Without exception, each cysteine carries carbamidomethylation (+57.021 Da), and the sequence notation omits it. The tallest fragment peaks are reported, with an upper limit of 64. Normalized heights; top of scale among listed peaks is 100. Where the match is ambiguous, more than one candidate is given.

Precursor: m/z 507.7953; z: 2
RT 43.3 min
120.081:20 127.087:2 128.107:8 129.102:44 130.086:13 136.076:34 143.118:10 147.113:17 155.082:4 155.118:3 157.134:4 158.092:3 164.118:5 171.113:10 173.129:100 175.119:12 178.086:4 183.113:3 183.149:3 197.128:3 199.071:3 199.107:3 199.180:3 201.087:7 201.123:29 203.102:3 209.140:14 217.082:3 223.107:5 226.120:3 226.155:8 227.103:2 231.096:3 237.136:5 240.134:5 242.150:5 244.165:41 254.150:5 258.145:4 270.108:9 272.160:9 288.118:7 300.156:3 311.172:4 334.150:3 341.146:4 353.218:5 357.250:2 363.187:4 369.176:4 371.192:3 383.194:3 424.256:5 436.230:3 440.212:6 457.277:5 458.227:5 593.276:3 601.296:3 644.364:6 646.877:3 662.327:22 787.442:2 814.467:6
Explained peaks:
129.102 → y1-H2O
130.086 → y1-NH3
143.118 → int(VA-CO)
147.113 → y1
171.113 → int(VA)
173.129 → a2
183.113 → b2-H2O
199.071 → int(ES-H2O)
201.087 → int(AE)
201.123 → b2
217.082 → int(ES)
226.155 → y2-H2O
242.150 → int(AVA)
244.165 → y2
254.150 → b3-H2O
270.108 → int(AES-H2O)
272.160 → b3
288.118 → int(AES)
300.156 → int(VAE)
353.218 → b4-H2O
357.250 → y3
371.192 → int(AVAE)
424.256 → b5-H2O
644.364 → y6
814.467 → y8
Suggested sequence: TVAVAESIPK
Confidence in the match: 99%
Modifications: none
Theoretical neutral mass: 1013.5757 Da
Precursor error: +0.3 ppm
Explained intensity: 61%
Bonds covered: 6 of 9
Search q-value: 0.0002
From protein: Zinc ABC transporter, periplasmic zinc-binding protein (troA, Q73NC9)
Organism: Treponema denticola
Precursor neutral mass: 1013.576 Da
Stretches of unproven order: T1-V2, A5-S7

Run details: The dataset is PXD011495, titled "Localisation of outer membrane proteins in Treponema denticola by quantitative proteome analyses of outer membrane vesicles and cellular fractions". Organism(s): Treponema denticola ATCC 35405. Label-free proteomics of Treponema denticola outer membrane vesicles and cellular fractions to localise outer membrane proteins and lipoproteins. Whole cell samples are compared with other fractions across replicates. Sample conditions: strain: ATCC 35405. Digested with trypsin. The measurements were made on Q Exactive.